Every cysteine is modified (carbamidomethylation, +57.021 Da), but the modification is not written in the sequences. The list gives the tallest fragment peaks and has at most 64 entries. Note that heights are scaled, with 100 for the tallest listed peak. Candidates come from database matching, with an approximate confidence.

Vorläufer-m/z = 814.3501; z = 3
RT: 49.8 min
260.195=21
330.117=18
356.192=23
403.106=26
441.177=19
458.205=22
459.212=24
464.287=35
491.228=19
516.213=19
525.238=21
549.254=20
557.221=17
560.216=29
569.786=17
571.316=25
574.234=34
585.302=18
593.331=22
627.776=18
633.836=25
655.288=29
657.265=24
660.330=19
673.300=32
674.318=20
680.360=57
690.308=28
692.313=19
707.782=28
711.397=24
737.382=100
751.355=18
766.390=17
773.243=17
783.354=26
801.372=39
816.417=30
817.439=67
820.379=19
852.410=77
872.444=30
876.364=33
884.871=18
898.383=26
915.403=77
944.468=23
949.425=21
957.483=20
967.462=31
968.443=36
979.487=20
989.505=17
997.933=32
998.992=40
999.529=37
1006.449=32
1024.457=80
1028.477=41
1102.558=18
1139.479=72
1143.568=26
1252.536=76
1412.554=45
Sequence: LDESEVQNLCNDGDN(+0.98)GSEGFIK (secure, 99%)
Modifications: deamidation on N15
Formula: C99H153N27O43S
Theoretical neutral mass: 2440.0336 Da
Error: -2.1 ppm
Intensity explained: 46%
Bond coverage: 13 of 21
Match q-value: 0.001
Species: Arabidopsis thaliana
Observed mass: 2440.028 Da
Peaks accounted for: y2 at 260.195; y4 at 464.287; y5 at 593.331; y6 at 680.360; y7 at 737.382; y8 at 852.410; y10 at 1024.457; y11 at 1139.479; y16^2 at 884.871; b5 at 574.234; b6 at 673.300; b7 at 801.372; b8 at 915.403; b9 at 1028.477; y9-H2O at 949.425; y10-H2O at 1006.449; y16-NH3^2 at 876.364; b6-H2O at 655.288; b7-H2O at 783.354; b8-NH3 at 898.383; QNL internal at 356.192; DGDN(+0.98) internal at 403.106

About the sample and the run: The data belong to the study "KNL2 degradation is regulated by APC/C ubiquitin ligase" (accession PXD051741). The biological material was derived from Arabidopsis thaliana. Conditions of this sample: extract: IgG bead affinity purification, in-gel tryptic digest. The protein sample was treated with trypsin for digestion. The experiment used maXis as its mass spectrometer.